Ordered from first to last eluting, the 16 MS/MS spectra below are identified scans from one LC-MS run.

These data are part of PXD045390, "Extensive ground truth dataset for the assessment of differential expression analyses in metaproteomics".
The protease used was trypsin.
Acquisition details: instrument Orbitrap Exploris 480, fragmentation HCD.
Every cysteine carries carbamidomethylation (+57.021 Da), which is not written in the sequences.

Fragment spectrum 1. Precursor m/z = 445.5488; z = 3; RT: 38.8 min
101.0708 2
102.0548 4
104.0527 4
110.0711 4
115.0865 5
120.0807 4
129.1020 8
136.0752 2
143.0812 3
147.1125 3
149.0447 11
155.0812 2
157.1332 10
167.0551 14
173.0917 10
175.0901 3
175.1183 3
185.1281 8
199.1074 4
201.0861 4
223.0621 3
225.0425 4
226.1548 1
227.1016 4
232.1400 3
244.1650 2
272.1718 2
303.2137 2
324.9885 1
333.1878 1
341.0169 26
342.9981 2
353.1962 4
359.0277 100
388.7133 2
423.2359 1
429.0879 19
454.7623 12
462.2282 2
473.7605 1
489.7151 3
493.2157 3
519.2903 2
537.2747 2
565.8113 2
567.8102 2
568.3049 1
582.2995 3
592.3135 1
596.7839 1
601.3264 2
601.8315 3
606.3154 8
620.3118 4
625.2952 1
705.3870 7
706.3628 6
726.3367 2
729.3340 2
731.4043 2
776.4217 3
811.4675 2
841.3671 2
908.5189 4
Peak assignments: 102.0548 immonium E | 110.0711 immonium H | 115.0865 a2 | 136.0752 immonium Y | 143.0812 b2 | 175.1183 y1 | 462.2282 y4 | 489.7151 y8(2+) | 596.7839 y10(2+) | 625.2952 y5 | 726.3367 y6 | 841.3671 y7
Likeliest peptide: AALTHDTYSAER
Confidence in the match: strong
PTMs: none | Formula: C56H87N17O21 | Theoretical neutral mass: 1333.6262 Da | Explained intensity: 9% | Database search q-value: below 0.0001

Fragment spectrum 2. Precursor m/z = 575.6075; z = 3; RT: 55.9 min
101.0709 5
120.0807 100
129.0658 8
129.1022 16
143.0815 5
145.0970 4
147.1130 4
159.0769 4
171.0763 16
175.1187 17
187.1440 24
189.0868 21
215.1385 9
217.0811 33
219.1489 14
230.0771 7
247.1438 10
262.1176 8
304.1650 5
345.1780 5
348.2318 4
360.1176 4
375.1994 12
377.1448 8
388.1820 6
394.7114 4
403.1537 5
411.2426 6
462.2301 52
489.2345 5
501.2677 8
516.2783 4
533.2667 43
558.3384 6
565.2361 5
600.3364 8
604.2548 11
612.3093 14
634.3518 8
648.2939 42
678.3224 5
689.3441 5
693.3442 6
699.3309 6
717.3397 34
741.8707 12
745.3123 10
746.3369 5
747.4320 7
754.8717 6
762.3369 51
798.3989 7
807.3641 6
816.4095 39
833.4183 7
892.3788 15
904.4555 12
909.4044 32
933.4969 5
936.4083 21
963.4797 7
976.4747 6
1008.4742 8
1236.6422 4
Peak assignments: 120.0807 immonium F | 159.0769 int AS | 175.1187 y1 | 189.0868 a2 | 217.0811 b2 | 219.1489 int VF-CO | 230.0771 int ND | 247.1438 int VF | 262.1176 int FN | 304.1650 y2 | 375.1994 y3 | 377.1448 int FND | 388.1820 int DSGK | 462.2301 y4 | 489.2345 b5 | 533.2667 y5 | 604.2548 b6 | 648.2939 y6 | 689.3441 a7 | 699.3309 b7-H2O | 717.3397 b7 | 745.3123 y7-NH3 | 754.8717 y14(2+) | 762.3369 y7 | 798.3989 b8-H2O | 816.4095 b8 | 892.3788 y8-NH3 | 909.4044 y8 | 963.4797 b9 | 1008.4742 y9
Likeliest peptide: TDSGKDIVFNDASAER
Confidence in the match: very strong
PTMs: none | Formula: C71H113N21O29 | Theoretical neutral mass: 1723.8013 Da | Explained intensity: 70% | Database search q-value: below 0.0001
Probably mixed in: TLEELCTER (2+), giving 215.1385 b2 | 565.2361 y4 | 678.3224 y5 | 746.3369 b6 | 807.3641 y6 | 936.4083 y7

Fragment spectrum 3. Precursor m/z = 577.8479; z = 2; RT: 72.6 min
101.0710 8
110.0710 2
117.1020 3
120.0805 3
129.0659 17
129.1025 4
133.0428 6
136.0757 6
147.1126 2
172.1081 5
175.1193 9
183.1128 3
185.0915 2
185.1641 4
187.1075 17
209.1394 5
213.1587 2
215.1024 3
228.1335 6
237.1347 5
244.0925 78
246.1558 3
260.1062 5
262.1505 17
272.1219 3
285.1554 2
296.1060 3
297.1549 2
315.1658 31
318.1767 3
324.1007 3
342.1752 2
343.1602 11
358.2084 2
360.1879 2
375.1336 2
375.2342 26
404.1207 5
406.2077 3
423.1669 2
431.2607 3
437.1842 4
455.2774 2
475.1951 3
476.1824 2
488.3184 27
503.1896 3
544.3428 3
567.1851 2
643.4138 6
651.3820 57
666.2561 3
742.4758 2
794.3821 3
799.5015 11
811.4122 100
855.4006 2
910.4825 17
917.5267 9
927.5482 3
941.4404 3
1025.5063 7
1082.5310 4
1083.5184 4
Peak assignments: 101.0710 a2 | 129.0659 b2 | 129.1025 y1-H2O | 147.1126 y1 | 187.1075 y2-NH3 | 228.1335 b3 | 318.1767 y3 | 431.2607 y4 | 544.3428 y5 | 643.4138 y6 | 742.4758 y7 | 799.5015 y8
Likeliest peptide: AGVQGVVILNGK
Confidence in the match: strong
PTMs: none | Formula: C51H91N15O15 | Theoretical neutral mass: 1153.6819 Da | Explained intensity: 14% | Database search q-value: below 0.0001
Probably mixed in: AGDVCYILSR (2+), giving 175.1193 y1 | 244.0925 b3 | 262.1505 y2 | 343.1602 b4 | 375.2342 y3 | 488.3184 y4 | 503.1896 b5 | 651.3820 y5 | 666.2561 b6 | 811.4122 y6 | 910.4825 y7 | 1025.5063 y8 | 1082.5310 y9

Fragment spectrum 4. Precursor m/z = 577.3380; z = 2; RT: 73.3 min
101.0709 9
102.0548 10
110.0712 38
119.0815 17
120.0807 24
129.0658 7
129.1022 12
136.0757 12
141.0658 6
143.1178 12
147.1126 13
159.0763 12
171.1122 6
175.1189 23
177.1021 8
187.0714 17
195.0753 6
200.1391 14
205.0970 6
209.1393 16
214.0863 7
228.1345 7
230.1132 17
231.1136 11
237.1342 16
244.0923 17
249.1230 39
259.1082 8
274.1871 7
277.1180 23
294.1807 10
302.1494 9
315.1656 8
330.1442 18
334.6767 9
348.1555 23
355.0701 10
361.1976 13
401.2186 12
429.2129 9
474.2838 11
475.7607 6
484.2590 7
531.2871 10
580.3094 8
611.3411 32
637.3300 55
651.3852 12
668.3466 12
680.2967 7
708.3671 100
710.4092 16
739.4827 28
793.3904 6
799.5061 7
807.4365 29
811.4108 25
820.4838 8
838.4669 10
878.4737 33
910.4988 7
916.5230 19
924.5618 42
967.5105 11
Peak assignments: 101.0709 immonium Q | 175.1189 y1 | 230.1132 b2 | 739.4827 y7 | 924.5618 y10
Likeliest peptide: TQGGAPLALVAR
Confidence in the match: strong
PTMs: none | Formula: C50H88N16O15 | Theoretical neutral mass: 1152.6615 Da | Explained intensity: 11% | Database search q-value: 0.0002
Probably mixed in: EFAVAGGASAFK (2+), giving 147.1126 y1 | 277.1180 b2 | 294.1807 y2 | 348.1555 b3 | 580.3094 y6 | 637.3300 y7 | 708.3671 y8 | 807.4365 y9 | 878.4737 y10

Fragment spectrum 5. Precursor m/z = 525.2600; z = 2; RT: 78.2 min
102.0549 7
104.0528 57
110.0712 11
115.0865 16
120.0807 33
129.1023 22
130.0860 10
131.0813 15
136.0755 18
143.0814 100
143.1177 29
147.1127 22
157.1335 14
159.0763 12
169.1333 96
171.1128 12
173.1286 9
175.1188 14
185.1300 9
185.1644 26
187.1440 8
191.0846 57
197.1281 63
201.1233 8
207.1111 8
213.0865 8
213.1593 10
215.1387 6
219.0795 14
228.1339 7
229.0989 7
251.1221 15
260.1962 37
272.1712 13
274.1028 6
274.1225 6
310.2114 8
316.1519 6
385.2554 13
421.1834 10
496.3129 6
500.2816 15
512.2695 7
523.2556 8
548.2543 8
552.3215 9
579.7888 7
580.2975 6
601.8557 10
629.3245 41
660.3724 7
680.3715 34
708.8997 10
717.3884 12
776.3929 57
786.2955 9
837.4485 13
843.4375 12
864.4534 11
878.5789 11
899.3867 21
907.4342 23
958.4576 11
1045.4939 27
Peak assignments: 102.0549 immonium E | 104.0528 immonium M | 115.0865 a2 | 120.0807 immonium F | 143.0814 b2 | 175.1188 y1 | 272.1712 y2 | 274.1225 b3 | 385.2554 y3 | 500.2816 y4 | 629.3245 y5 | 776.3929 y6 | 907.4342 y7
Likeliest peptide: AAMFEDLPR
Confidence in the match: very strong
PTMs: none | Formula: C46H72N12O14S | Theoretical neutral mass: 1048.5012 Da | Explained intensity: 32% | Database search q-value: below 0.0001
Probably mixed in: SMPVLSDYPHADLK (3+), giving 147.1127 y1 | 219.0795 b2 | 260.1962 y2 | 680.3715 y6 | 843.4375 y7 | 958.4576 y8 | 1045.4939 y9

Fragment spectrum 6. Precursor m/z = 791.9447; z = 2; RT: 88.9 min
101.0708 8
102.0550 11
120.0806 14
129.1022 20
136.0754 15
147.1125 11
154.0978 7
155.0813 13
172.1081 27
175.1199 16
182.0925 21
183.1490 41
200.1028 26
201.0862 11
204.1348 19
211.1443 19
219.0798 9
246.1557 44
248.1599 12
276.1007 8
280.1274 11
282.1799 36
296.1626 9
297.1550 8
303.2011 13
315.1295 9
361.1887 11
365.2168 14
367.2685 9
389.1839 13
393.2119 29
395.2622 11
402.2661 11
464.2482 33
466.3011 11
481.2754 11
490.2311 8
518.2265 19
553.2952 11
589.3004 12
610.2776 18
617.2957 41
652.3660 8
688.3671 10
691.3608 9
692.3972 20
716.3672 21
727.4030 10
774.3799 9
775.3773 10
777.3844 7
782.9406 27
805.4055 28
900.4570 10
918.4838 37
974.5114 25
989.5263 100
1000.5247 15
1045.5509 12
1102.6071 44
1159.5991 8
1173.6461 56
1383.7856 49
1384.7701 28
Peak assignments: 101.0708 a1 | 102.0550 immonium E | 129.1022 y1-H2O | 147.1125 y1 | 172.1081 a2 | 182.0925 b2-H2O | 183.1490 int PI-CO | 200.1028 b2 | 211.1443 int PI | 248.1599 y2 | 280.1274 b3-NH3 | 282.1799 int API | 297.1550 b3 | 393.2119 b4-NH3 | 395.2622 int PIAI | 464.2482 b5-NH3 | 466.3011 int PIAIA | 481.2754 b5 | 691.3608 y6 | 692.3972 y13(2+) | 782.9406 precursor-H2O(2+) | 805.4055 y7 | 918.4838 y8 | 989.5263 y9 | 1102.6071 y10 | 1173.6461 y11 | 1383.7856 y13
Likeliest peptide: QAPIAIALNTNEVTK
Confidence in the match: very strong
PTMs: none | Formula: C69H119N19O23 | Theoretical neutral mass: 1581.8726 Da | Explained intensity: 58% | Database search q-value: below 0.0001

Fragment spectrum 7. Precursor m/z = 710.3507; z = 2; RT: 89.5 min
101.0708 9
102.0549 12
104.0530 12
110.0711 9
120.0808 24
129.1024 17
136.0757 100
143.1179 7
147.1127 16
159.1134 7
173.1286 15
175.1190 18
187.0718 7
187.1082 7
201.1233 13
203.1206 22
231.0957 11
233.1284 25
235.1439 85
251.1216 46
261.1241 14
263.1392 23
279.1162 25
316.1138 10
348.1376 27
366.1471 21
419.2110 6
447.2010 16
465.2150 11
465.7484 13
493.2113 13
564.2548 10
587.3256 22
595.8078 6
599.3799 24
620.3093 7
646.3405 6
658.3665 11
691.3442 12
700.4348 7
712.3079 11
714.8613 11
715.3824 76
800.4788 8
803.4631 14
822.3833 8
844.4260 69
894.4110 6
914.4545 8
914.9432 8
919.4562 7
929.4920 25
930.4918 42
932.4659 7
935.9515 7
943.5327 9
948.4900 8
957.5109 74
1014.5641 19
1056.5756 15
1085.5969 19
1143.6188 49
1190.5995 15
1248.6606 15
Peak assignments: 102.0549 immonium E | 104.0530 immonium M | 136.0757 immonium Y | 175.1190 y1 | 231.0957 b2 | 929.4920 y9
Likeliest peptide: TEPYPGLVAAMDR
Confidence in the match: strong
PTMs: none | Formula: C62H98N16O20S | Theoretical neutral mass: 1418.6864 Da | Explained intensity: 14% | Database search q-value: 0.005

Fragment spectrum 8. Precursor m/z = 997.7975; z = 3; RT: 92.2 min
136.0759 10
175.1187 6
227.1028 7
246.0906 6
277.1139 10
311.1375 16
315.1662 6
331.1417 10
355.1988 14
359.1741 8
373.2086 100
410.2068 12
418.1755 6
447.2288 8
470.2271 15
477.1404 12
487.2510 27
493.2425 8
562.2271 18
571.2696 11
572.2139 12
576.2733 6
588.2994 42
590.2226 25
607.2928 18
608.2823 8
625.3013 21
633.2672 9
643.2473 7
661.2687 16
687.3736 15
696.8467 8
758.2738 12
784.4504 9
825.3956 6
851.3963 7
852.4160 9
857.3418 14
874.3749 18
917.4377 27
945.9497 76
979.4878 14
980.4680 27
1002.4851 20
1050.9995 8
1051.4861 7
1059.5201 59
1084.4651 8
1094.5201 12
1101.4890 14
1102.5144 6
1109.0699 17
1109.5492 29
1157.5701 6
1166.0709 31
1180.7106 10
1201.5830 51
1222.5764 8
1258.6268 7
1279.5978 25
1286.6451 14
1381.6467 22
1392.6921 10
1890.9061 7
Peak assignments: 175.1187 y1 | 315.1662 int GEK | 331.1417 int CGI | 355.1988 int LGPS | 447.2288 y5 | 477.1404 b5 | 562.2271 a6 | 572.2139 b6-H2O | 576.2733 y6 | 590.2226 b6 | 633.2672 a7 | 643.2473 b7-H2O | 661.2687 b7 | 696.8467 y15(2+) | 758.2738 b8-NH3 | 825.3956 y18(2+) | 857.3418 b9-NH3 | 874.3749 b9 | 917.4377 y20(2+) | 945.9497 y21(2+) | 1002.4851 y22(2+) | 1050.9995 y23-NH3(2+) | 1059.5201 y23(2+) | 1084.4651 b11-NH3 | 1094.5201 y11 | 1101.4890 b11 | 1157.5701 y25-NH3(2+) | 1166.0709 y25(2+) | 1201.5830 y26(2+) | 1222.5764 y13 | 1279.5978 y14 | 1286.6451 y28(2+) | 1392.6921 y15 | 1890.9061 y21
Likeliest peptide: GSDCGIANVNLGPSGAEIGGAFGGEKETGGGR
Confidence in the match: very strong
PTMs: only the fixed ones | Formula: C122H195N39O47S | Theoretical neutral mass: 2990.3788 Da | Explained intensity: 54% | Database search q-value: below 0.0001

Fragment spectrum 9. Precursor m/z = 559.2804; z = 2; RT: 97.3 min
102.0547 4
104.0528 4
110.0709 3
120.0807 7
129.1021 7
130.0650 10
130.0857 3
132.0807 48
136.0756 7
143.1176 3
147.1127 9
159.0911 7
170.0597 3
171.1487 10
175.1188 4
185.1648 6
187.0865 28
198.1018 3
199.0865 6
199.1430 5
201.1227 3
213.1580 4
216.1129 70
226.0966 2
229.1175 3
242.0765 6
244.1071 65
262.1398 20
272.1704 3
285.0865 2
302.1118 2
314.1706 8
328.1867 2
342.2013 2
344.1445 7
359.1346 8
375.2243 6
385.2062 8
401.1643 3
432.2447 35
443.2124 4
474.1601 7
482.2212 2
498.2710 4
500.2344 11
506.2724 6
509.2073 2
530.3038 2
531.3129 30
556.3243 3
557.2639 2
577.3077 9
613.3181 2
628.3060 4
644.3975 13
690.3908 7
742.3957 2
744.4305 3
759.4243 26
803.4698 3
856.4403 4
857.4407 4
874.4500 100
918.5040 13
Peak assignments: 129.1021 y1-H2O | 130.0857 y1-NH3 | 147.1127 y1 | 159.0911 immonium W | 185.1648 int IV-CO | 201.1227 int DI-CO | 213.1580 int IV | 216.1129 a2 | 226.0966 b2-H2O | 229.1175 int DI | 244.1071 b2 | 262.1398 y2 | 302.1118 int WD | 328.1867 int DIV | 344.1445 int DDI | 359.1346 b3 | 375.2243 y3 | 385.2062 int DIVG | 432.2447 y4 | 443.2124 int DDIV | 474.1601 b4 | 531.3129 y5 | 644.3975 y6 | 742.3957 y7-NH3 | 759.4243 y7 | 856.4403 y8-H2O | 874.4500 y8
Likeliest peptide: GWDDIVGIDK
Confidence in the match: very strong
PTMs: none | Formula: C50H76N12O17 | Theoretical neutral mass: 1116.5451 Da | Explained intensity: 65% | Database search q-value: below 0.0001

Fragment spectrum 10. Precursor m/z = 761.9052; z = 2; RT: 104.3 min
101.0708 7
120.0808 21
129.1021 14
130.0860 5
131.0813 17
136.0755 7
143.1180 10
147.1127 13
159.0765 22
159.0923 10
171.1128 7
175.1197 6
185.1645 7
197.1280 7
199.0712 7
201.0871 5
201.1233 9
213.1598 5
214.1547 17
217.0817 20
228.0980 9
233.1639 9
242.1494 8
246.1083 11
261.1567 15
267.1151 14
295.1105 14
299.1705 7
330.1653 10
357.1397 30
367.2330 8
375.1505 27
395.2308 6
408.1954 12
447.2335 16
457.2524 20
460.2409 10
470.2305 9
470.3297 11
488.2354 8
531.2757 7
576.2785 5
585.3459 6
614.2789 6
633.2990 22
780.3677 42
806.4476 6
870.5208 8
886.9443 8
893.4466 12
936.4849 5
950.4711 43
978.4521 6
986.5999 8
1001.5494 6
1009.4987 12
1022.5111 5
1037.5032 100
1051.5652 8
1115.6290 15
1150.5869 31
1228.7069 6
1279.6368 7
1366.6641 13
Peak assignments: 120.0808 immonium F | 129.1021 y1-H2O | 130.0860 y1-NH3 | 147.1127 y1 | 267.1151 a2 | 295.1105 b2 | 408.1954 b3 | 470.3297 y4 | 986.5999 y9 | 1115.6290 y10 | 1228.7069 y11
Likeliest peptide: M(ox)FLESNTLTPILK
Confidence in the match: strong
PTMs: oxidation on M1 | Formula: C69H115N15O21S | Theoretical neutral mass: 1521.8113 Da | Explained intensity: 16% | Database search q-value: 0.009
Probably mixed in: SASEISGIFGEWNK (2+), giving 159.0765 b2 | 246.1083 b3 | 261.1567 y2 | 375.1505 b4 | 447.2335 y3 | 488.2354 b5 | 576.2785 y4 | 633.2990 y5 | 780.3677 y6 | 893.4466 y7 | 950.4711 y8 | 1037.5032 y9 | 1150.5869 y10 | 1279.6368 y11 | 1366.6641 y12

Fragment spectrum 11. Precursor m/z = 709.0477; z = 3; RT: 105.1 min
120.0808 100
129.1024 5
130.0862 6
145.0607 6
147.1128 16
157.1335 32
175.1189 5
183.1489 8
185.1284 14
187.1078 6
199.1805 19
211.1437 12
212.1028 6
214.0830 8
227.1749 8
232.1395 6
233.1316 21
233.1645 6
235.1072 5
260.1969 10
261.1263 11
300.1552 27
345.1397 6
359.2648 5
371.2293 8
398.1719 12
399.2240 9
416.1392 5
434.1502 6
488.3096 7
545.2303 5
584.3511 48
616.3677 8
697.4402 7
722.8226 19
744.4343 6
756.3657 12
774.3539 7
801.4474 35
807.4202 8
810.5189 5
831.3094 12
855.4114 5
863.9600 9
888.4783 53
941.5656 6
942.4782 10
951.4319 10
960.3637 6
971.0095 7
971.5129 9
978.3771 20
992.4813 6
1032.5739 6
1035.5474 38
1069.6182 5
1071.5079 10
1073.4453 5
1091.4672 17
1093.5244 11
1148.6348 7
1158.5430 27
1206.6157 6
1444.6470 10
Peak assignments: 157.1335 a2 | 175.1189 y1 | 185.1284 b2 | 300.1552 b3 | 371.2293 a4 | 399.2240 b4 | 584.3511 y5 | 697.4402 y6 | 807.4202 y15(2+) | 810.5189 y7 | 863.9600 y16(2+) | 941.5656 y8 | 971.0095 y18(2+) | 971.5129 y18(2+) M+1 | 1069.6182 y9
Likeliest peptide: AIDVIDETGAAQMLLPPSKR
Confidence in the match: very strong
PTMs: none | Formula: C92H157N25O30S | Theoretical neutral mass: 2124.1249 Da | Explained intensity: 23% | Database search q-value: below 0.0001
Probably mixed in: GSSSDPNADFLFSGQQEVLK (3+), giving 145.0607 b2 | 147.1128 y1 | 260.1969 y2 | 359.2648 y3 | 434.1502 b5 | 488.3096 y4 | 616.3677 y5 | 801.4474 y7 | 831.3094 b9 | 888.4783 y8 | 978.3771 b10 | 1035.5474 y9 | 1091.4672 b11 | 1148.6348 y10

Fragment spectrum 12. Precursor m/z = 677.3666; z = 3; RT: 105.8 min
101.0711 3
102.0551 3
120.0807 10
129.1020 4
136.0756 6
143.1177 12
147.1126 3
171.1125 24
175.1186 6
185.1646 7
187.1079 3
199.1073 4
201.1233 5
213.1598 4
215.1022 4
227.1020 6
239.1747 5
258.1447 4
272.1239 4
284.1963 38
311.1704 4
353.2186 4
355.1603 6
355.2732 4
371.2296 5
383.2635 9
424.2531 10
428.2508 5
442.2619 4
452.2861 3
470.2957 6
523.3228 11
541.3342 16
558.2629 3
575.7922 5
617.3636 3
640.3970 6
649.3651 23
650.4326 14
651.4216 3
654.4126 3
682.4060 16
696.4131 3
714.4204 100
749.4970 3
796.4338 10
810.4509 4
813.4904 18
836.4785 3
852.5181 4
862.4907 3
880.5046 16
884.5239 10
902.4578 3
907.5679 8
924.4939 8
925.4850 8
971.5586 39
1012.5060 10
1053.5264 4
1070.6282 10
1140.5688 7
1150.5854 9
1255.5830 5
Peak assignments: 101.0711 immonium Q | 102.0551 immonium E | 120.0807 immonium F | 136.0756 immonium Y | 175.1186 y1 | 575.7922 y9(2+) | 649.3651 y5 | 654.4126 a6 | 682.4060 b6 | 796.4338 y6 | 862.4907 b8-H2O | 880.5046 b8 | 924.4939 y7 | 1053.5264 y8 | 1150.5854 y9
Likeliest peptide: AIRPMLPTPEQFPYTLR
Confidence in the match: strong
PTMs: none | Formula: C94H148N24O24S | Theoretical neutral mass: 2029.0819 Da | Explained intensity: 21% | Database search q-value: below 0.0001
Probably mixed in: AVLVSAVPPLM(ox)LK (2+), giving 147.1126 y1 | 171.1125 b2 | 284.1963 b3 | 383.2635 b4 | 470.2957 b5 | 541.3342 b6 | 617.3636 y5 | 640.3970 b7 | 714.4204 y6 | 813.4904 y7 | 884.5239 y8 | 971.5586 y9 | 1070.6282 y10

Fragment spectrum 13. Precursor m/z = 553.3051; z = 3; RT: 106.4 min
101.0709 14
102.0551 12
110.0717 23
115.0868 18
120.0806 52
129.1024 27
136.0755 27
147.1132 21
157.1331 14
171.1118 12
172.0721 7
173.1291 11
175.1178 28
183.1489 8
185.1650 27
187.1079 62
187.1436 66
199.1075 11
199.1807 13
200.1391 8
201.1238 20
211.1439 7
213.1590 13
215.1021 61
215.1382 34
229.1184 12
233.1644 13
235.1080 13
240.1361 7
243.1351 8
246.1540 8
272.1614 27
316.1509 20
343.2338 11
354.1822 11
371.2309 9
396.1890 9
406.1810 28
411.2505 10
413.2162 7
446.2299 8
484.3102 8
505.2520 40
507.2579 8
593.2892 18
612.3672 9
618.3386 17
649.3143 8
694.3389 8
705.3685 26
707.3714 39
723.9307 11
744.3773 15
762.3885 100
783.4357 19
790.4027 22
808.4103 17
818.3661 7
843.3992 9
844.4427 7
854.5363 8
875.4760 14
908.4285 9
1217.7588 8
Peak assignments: 175.1178 y1 | 187.1436 a2 | 215.1382 b2 | 246.1540 y2 | 272.1614 b3 | 343.2338 a4 | 371.2309 b4 | 406.1810 y3 | 484.3102 b5 | 505.2520 y4 | 612.3672 b7 | 618.3386 y5 | 705.3685 y6 | 744.3773 y7-H2O | 762.3885 y7 | 783.4357 b9 | 875.4760 y8
Likeliest peptide: TLGVIGAGNIGSIVCAR
Confidence in the match: very strong
PTMs: only the fixed ones | Formula: C70H124N22O22S | Theoretical neutral mass: 1656.8981 Da | Explained intensity: 37% | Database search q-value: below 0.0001

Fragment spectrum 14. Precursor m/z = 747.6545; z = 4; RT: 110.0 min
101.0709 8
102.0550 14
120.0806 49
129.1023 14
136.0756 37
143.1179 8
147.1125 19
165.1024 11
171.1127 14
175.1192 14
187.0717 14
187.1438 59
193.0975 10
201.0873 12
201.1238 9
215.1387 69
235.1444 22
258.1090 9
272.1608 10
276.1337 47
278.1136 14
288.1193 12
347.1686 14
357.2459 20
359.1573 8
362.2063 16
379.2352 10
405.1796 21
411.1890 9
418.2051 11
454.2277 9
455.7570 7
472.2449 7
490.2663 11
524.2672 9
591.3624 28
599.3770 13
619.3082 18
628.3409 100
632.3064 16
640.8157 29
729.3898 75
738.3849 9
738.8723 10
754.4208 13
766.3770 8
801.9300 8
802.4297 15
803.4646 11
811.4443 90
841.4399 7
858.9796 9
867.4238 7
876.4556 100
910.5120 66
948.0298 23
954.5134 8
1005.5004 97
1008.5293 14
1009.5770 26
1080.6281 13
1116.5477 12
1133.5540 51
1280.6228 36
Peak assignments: 102.0550 immonium E | 129.1023 y1-H2O | 136.0756 immonium Y | 143.1179 a2 | 147.1125 y1 | 171.1127 b2 | 272.1608 b3 | 288.1193 int ESA | 357.2459 y3 | 359.1573 int GTAE | 454.2277 b5-H2O | 455.7570 y8(2+) | 472.2449 b5 | 591.3624 y5 | 754.4208 y6 | 801.9300 b16-H2O(2+) | 802.4297 b16-NH3(2+) | 811.4443 y7 | 910.5120 y8 | 1009.5770 y9 | 1080.6281 y10
Likeliest peptide: LGTAEVESALVSHNLVSEAAVVGYPHPIK
Confidence in the match: strong
PTMs: none | Formula: C134H215N35O42 | Theoretical neutral mass: 2986.5764 Da | Explained intensity: 28% | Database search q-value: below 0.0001
Probably mixed in: TLFQEFTPLAGDR (2+), giving 175.1192 y1 | 215.1387 b2 | 347.1686 y3 | 362.2063 b3 | 418.2051 y4 | 490.2663 b4 | 619.3082 b5 | 628.3409 y6 | 729.3898 y7 | 766.3770 b6 | 867.4238 b7 | 876.4556 y8 | 1005.5004 y9 | 1133.5540 y10 | 1280.6228 y11

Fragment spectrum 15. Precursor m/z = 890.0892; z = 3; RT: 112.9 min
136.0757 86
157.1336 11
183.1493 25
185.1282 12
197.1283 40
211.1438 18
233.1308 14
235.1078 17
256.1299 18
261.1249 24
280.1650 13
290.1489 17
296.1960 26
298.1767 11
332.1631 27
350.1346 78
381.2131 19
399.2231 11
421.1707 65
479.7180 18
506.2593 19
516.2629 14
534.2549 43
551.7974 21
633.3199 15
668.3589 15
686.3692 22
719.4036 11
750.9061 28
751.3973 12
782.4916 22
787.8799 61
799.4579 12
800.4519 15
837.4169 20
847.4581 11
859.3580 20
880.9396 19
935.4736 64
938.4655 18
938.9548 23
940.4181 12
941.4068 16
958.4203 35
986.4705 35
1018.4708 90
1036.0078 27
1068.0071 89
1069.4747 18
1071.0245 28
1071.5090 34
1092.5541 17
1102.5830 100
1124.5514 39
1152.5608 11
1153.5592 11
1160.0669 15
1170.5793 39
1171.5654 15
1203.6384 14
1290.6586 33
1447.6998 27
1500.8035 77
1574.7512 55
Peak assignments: 136.0757 immonium Y | 350.1346 b3 | 421.1707 b4 | 506.2593 a5 | 534.2549 b5 | 633.3199 b6 | 782.4916 y8 | 880.9396 y16(2+) | 938.4655 y17(2+) | 986.4705 y18-CH4SO(2+) | 1018.4708 y18(2+) | 1036.0078 y19-CH4SO(2+) | 1068.0071 y19(2+) | 1092.5541 y20-CH4SO(2+) | 1124.5514 y20(2+) | 1160.0669 y21(2+)
Likeliest peptide: ADYALVCDTGM(ox)WDRDTPAIAAALR
Confidence in the match: strong
PTMs: oxidation on M11 | Formula: C114H178N32O38S2 | Theoretical neutral mass: 2667.2421 Da | Explained intensity: 36% | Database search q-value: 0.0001
Probably mixed in: QFAGDEPNVIVPISTPSAQAVVSSTR (3+), giving 719.4036 y7 | 847.4581 y8 | 859.3580 b8 | 1071.5090 b10 | 1102.5830 y11 | 1170.5793 b11 | 1203.6384 y12 | 1290.6586 y13 | 1500.8035 y15

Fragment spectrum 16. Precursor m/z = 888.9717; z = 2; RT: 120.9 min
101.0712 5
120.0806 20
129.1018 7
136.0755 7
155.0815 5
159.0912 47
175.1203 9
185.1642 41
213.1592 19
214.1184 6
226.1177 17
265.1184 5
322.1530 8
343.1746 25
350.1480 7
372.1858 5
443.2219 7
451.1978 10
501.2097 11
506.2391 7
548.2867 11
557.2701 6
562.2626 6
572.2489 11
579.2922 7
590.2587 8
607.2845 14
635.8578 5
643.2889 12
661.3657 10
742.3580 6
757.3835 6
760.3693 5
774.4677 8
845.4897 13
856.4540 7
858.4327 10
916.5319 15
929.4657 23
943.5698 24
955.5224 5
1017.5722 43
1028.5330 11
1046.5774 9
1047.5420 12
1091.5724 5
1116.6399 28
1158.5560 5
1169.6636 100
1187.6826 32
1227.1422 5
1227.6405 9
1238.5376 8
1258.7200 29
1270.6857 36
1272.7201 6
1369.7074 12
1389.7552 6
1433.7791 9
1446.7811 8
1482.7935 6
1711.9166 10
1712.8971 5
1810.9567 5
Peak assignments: 101.0712 immonium Q | 129.1018 y1-H2O | 155.0815 b2-H2O | 226.1177 b3-H2O | 501.2097 b6-H2O | 548.2867 y4 | 562.2626 a7 | 572.2489 b7-H2O | 590.2587 b7 | 643.2889 b8-H2O | 661.3657 y5 | 742.3580 b9-H2O | 760.3693 b9 | 774.4677 y6 | 845.4897 y7 | 916.5319 y8 | 1017.5722 y9 | 1116.6399 y10 | 1169.6636 y11-H2O | 1187.6826 y11 | 1258.7200 y12 | 1389.7552 y13 | 1446.7811 y14
Likeliest peptide: ATASGMAAVTAAILCQLK
Confidence in the match: very strong
PTMs: only the fixed ones | Formula: C75H133N21O24S2 | Theoretical neutral mass: 1775.9274 Da | Explained intensity: 45% | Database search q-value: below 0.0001